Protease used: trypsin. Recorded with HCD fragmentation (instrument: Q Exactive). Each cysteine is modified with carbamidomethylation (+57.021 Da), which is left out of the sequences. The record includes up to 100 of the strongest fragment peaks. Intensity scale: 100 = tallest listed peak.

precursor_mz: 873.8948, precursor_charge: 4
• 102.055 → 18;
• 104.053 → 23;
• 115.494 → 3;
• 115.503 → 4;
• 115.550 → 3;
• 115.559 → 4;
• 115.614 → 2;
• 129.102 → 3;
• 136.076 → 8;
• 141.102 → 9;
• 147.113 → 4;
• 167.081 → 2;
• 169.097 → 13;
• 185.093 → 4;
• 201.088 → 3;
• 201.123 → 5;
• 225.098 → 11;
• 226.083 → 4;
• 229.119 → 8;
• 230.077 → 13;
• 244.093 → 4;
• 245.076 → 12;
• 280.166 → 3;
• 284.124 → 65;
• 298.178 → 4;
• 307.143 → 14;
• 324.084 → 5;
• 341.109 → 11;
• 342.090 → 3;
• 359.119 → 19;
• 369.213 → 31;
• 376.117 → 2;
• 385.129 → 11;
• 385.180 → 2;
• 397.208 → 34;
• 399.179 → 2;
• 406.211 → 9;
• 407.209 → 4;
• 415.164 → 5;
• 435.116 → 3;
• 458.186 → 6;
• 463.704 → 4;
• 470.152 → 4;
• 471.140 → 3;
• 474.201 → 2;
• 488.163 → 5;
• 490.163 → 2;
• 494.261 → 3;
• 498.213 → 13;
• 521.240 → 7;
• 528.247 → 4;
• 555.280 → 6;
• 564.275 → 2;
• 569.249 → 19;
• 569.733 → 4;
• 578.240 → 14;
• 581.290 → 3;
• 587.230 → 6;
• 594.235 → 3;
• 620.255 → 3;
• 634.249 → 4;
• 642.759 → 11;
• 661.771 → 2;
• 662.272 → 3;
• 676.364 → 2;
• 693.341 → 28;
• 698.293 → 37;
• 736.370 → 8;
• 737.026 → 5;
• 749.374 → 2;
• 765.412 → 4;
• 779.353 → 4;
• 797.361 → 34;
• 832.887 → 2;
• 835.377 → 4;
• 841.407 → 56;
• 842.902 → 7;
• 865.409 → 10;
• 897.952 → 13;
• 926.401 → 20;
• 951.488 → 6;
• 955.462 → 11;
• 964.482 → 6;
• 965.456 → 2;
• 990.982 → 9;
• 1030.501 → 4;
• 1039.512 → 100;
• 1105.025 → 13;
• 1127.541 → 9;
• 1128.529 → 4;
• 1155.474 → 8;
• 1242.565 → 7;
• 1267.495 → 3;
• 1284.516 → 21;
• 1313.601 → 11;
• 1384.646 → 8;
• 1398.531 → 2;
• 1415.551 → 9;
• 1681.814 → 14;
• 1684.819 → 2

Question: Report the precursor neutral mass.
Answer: 3491.550 Da, i.e. (m/z − 1.00728) × 4.

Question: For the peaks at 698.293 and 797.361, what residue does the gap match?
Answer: The gap comes to 99.068. The residue that fits is valine (V), residue mass 99.068.

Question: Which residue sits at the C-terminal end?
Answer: K, that is, lysine.

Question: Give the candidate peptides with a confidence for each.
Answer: SHCLAEVENDEMPADLPSLAADYVESKDVCK (confidence 99%)

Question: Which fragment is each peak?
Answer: 147.113 y1, 307.143 y2, 406.211 y3, 521.240 y4, 736.370 y6, 865.409 y7, 964.482 y8, 1127.541 y9, 564.275 y9++, 1242.565 y10, 1313.601 y11, 1384.646 y12, 749.374 y13++, 1681.814 y15, 841.407 y15++, 897.952 y16++, 955.462 y17++, 990.982 y18++, 1039.512 y19++, 693.341 y19+++, 1105.025 y20++, 737.026 y20+++, 225.098 b2, 385.129 b3, 498.213 b4, 569.249 b5, 698.293 b6, 797.361 b7, 399.179 b7++, 926.401 b8, 463.704 b8++, 1155.474 b10, 578.240 b10++, 1284.516 b11, 642.759 b11++, 1415.551 b12, 129.102 y1-H2O, 832.887 y15-NH3++, 1030.501 y19-H2O++, 779.353 b7-H2O, 569.733 b10-NH3++, 1267.495 b11-NH3, 634.249 b11-NH3++, 1398.531 b12-NH3, 141.102 internal-PA-CO, 167.081 internal-PS-H2O, 169.097 internal-PA, 185.093 internal-PS, 201.088 internal-AE, 201.123 internal-SL, 226.083 internal-EN-H2O, 229.119 internal-EV, 230.077 internal-ND, 244.093 internal-EN, 245.076 internal-DE, 280.166 internal-LPS-H2O, 284.124 internal-PAD, 298.178 internal-LPS, 341.109 internal-END-H2O, 359.119 internal-END, 369.213 internal-PSLA, 376.117 internal-DEM, 397.208 internal-PADL, 415.164 internal-MPAD, 458.186 internal-VEND, 474.201 internal-CLAE, 488.163 internal-ENDE, 490.163 internal-NDEM, 494.261 internal-PADLP, 555.280 internal-PSLAAD, 581.290 internal-PADLPS, 102.055 E immonium, 104.053 M immonium, 136.076 Y immonium